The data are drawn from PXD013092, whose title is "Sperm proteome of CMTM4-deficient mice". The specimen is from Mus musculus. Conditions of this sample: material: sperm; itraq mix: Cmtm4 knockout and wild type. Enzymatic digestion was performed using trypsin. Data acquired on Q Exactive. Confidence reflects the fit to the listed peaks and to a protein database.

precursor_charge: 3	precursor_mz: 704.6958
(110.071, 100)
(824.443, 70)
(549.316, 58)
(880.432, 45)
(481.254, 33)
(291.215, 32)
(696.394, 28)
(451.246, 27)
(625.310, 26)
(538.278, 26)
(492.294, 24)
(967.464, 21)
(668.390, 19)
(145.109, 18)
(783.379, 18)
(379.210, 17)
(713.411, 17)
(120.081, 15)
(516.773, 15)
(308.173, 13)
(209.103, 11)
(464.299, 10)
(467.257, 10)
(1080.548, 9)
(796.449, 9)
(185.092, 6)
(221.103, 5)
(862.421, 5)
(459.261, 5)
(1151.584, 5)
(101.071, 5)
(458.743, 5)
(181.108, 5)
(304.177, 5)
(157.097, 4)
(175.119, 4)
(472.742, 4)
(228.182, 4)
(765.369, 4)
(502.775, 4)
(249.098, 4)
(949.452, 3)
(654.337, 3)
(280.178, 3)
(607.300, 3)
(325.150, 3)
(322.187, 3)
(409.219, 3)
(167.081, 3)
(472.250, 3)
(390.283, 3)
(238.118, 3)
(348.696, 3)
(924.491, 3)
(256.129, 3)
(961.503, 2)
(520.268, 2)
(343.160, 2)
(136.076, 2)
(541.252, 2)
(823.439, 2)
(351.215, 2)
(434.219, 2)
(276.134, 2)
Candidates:
- [+144.1021]-YALGFQHALSPSASSC[+57.0215]K[+144.1021] - 0.99
Modifications: an iTRAQ 4-plex tag on the N-terminus, carbamidomethylation on C16 and an iTRAQ 4-plex tag on K17 | Precursor error: -2.7 ppm | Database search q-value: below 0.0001 | Protein: A-kinase anchor protein 4 (Akap4, Q60662) | Taxon: Mus musculus | Observed mass: 2111.066 Da | Order not shown by the fragments: F5-Q6, S12-A13
Fragment matches: 101.07 -> immonium Q, 110.07 -> immonium H, 120.08 -> immonium F, 136.08 -> immonium Y, 145.11 -> tag ion, 157.10 -> int SP-CO, 167.08 -> int SP-H2O, 181.11 -> int HA-CO, 185.09 -> int SP, 209.10 -> int HA, 238.12 -> int PSA-H2O, 256.13 -> int PSA, 276.13 -> int FQ, 280.18 -> a1, 291.22 -> y1, 308.17 -> b1, 322.19 -> int HAL, 343.16 -> int SPSA, 351.22 -> a2, 379.21 -> b2, 409.22 -> int HALS, 434.22 -> y2-NH3, 451.25 -> y2, 464.30 -> a3, 472.25 -> b7-H2O(2+), 472.74 -> b7-NH3(2+), 481.25 -> b7(2+), 492.29 -> b3, 516.77 -> b8(2+), 520.27 -> y3-H2O, 538.28 -> y3, 549.32 -> b4, 607.30 -> y4-H2O, 625.31 -> y4, 765.37 -> y6-H2O, 783.38 -> y6, 796.45 -> a6, 824.44 -> b6, 862.42 -> y7-H2O, 880.43 -> y7, 949.45 -> y8-H2O, 961.50 -> b7, 967.46 -> y8, 1080.55 -> y9, 1151.58 -> y10